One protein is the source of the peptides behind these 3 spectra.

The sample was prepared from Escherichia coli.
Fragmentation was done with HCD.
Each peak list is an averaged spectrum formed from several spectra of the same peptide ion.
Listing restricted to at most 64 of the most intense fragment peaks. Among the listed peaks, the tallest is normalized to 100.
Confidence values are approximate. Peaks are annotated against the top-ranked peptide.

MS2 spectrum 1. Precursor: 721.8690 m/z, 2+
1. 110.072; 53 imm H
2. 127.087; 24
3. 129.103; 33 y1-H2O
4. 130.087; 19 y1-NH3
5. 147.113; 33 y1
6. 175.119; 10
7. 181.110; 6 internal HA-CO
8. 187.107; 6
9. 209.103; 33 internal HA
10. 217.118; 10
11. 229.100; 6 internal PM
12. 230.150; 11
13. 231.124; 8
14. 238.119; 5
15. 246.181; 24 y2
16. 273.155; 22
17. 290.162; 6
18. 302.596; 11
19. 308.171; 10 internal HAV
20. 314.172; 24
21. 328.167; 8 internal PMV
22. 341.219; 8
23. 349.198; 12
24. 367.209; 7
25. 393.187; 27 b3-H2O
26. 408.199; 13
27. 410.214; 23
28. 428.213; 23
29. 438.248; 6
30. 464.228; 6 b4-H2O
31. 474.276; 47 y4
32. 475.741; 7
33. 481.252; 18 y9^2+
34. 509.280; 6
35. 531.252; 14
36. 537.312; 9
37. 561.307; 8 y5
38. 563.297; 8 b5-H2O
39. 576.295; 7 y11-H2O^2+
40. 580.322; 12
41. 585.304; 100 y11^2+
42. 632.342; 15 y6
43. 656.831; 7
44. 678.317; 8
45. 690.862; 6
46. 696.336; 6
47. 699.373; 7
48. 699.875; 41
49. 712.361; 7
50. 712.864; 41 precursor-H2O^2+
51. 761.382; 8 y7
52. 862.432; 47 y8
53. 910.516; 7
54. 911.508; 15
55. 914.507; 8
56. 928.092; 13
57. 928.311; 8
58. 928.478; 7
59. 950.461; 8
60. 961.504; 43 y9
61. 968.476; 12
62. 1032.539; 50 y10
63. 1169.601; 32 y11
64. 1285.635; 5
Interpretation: TK[Carboxy]HAVTEASPMVK, confident

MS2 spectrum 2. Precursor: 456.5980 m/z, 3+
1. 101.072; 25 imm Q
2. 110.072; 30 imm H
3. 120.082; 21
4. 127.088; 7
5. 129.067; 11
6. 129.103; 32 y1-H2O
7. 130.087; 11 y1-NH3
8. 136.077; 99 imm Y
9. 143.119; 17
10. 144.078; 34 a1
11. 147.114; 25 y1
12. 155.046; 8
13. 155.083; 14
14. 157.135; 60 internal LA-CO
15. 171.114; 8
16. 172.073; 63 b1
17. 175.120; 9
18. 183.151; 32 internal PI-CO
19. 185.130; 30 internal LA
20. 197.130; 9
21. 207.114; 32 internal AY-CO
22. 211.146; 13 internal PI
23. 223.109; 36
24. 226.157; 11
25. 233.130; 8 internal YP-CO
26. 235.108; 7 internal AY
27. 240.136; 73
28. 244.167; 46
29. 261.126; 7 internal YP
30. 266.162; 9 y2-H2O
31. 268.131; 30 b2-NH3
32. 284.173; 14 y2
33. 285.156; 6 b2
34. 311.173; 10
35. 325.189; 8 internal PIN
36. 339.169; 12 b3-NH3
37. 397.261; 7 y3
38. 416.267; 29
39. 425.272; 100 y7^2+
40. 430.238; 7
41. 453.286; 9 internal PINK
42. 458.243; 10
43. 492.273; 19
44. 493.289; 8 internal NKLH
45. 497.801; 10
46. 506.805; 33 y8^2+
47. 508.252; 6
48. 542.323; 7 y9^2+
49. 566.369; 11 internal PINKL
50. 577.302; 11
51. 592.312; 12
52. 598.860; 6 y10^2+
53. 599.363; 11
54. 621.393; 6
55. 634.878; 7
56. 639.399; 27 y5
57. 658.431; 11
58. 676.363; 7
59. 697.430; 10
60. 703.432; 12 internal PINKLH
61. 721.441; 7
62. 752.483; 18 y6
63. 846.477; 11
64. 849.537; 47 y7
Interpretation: [Carbamyl]-QLAYPINKLHK, confident

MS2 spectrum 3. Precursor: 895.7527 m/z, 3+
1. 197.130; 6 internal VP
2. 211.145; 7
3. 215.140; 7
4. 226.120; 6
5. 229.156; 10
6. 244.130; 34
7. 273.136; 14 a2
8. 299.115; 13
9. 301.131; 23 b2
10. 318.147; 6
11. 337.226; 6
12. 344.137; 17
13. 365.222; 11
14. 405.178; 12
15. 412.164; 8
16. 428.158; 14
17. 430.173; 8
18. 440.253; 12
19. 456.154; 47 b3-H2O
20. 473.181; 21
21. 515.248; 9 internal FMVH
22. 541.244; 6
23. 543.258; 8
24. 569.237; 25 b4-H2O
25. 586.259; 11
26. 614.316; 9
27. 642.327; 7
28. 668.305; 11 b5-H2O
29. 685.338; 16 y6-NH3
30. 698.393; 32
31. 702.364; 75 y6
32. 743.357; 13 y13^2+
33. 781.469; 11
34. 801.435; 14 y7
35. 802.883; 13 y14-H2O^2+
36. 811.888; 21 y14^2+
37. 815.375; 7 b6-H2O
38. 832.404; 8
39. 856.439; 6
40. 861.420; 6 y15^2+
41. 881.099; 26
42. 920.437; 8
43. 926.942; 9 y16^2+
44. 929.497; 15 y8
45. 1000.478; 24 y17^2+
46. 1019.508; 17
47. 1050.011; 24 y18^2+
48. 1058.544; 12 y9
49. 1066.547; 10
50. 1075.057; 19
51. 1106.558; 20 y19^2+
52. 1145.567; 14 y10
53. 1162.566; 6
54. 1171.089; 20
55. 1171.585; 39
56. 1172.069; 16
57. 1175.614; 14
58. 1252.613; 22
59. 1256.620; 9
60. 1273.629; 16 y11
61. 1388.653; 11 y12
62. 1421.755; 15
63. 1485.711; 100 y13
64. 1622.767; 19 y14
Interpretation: HYE[Carboxy]IVFMVHPDQSEQVPGMIER, confident

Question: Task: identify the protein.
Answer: Small ribosomal subunit protein bS6 (rpsF, P02358).

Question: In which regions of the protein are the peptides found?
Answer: HYEIVFMVHPDQSEQVPGMIER (3-24), QLAYPINKLHK (46-56), TKHAVTEASPMVK (92-104).

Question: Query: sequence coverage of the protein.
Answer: 46 of the 135 residues, or 34%.